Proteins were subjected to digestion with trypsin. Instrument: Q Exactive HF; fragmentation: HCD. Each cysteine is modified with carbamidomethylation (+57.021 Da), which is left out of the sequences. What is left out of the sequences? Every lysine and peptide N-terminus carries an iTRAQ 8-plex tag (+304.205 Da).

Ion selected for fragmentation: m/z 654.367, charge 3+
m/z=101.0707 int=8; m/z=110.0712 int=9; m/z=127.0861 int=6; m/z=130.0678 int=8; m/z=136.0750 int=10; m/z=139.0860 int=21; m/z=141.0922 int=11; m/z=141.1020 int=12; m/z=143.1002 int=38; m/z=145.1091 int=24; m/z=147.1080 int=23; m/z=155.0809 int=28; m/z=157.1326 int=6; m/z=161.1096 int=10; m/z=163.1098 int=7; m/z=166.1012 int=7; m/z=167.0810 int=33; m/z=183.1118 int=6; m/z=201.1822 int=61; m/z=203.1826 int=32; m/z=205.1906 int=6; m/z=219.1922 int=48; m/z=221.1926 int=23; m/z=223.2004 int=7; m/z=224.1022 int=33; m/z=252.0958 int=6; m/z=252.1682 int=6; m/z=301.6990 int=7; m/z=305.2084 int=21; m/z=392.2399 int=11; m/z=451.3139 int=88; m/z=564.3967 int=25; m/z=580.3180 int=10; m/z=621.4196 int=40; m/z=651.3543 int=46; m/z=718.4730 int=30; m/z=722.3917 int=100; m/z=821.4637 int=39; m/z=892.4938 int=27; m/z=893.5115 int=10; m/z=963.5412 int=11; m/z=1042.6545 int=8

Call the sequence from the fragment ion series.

The neutral mass calculated from the precursor m/z 654.367 and charge 3+ is 1960.079 Da.

y-ion series, C-terminus onward, starting at 19.018 (water plus a proton):
y1 451.3139: +432.2961 = K(+304.21)
y2 564.3967: +113.0828 = L/I
y3 621.4196: +57.0229 = G
y4 718.4730: +97.0534 = P
Going from the last y ion to the whole peptide (MH+): 1242.61 = residues not identified by this step

b ions: N-terminus first, starting mass one proton (1.007):
b1 392.2399: +391.2326 = S with the terminal +304.21
b3 580.3180: +188.0781 = a gap (could be G + M, or S + T, in either order)
b4 651.3543: +71.0363 = A
b5 722.3917: +71.0374 = A
b6 821.4637: +99.0720 = V
b7 892.4938: +71.0301 = A
b8 963.5412: +71.0474 = A

Between the cleavages of b 963.5412 and y 718.4730, by the precursor mass: 280.08 = residues not identified by this step

The steps fix S[gap 188.0781]AAVAA[gap 280.08]PGLK, where a mass stands for residues that they leave open. L is written for L/I.

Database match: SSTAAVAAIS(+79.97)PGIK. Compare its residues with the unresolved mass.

- ST: calculated 188.080, observed 188.0781
- IS(+79.97): calculated 280.082, observed 280.08
Whole peptide: calculated 1960.086 Da, measured 1960.079.

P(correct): 99%
What each peak is:
* 722.3917 = b5
* 451.3139 = y1
* 651.3543 = b4
* 621.4196 = y3
* 821.4637 = b6
* 718.4730 = y4
* 155.0809 = internal-PG
* 892.4938 = b7
* 564.3967 = y2
* 305.2084 = cleaved tag
* 392.2399 = b1
* 963.5412 = b8
* 580.3180 = b3
* 1042.6545 = y8-H3PO4
* 127.0861 = internal-PG-CO